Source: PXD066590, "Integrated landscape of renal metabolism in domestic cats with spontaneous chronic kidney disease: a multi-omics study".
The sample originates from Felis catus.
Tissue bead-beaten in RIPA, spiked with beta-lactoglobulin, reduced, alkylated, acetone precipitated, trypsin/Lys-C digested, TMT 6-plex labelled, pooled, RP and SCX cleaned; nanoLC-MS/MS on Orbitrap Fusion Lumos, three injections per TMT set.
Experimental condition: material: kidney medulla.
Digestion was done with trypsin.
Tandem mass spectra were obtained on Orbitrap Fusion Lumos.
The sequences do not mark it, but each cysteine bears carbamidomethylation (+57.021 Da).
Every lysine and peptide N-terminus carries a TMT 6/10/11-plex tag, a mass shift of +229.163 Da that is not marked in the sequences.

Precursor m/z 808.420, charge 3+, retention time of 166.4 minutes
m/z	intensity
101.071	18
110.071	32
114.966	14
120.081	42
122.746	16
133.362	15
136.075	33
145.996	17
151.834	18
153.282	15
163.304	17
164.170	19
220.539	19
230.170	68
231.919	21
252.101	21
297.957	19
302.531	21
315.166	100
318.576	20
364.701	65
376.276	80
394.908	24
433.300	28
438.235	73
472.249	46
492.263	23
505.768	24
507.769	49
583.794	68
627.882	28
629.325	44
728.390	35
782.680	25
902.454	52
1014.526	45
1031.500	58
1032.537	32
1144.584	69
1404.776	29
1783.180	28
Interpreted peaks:
* 315.166 = b3²⁺
* 438.235 = b5²⁺
* 1144.584 = y10
* 583.794 = b7²⁺
* 230.170 = intact tag
* 364.701 = b4²⁺
* 1031.500 = y9
* 902.454 = y8
* 629.325 = b3
* 120.081 = imm(F)
* 728.390 = b4
* 136.075 = imm(Y)
* 110.071 = imm(H)
* 492.263 = b2
* 101.071 = imm(Q)
ID: N[Deamidated]FHVFYQLLEGGEEELLR
Match confidence: high, 85%
Competing matches: other - very low, 15%
Modified residues: deamidation on N1 | Formula: C109[13C]4H168N25[15N]O33 | Intensity explained: 53% | Bond coverage: 8 of 17 | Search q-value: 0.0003 | Protein match: Myosin IC (MYO1C, A0ABI8ALD7) | Precursor neutral mass: 2422.238 Da | Stretches of unproven order: N1-F2, Y6-Q7, G11-R18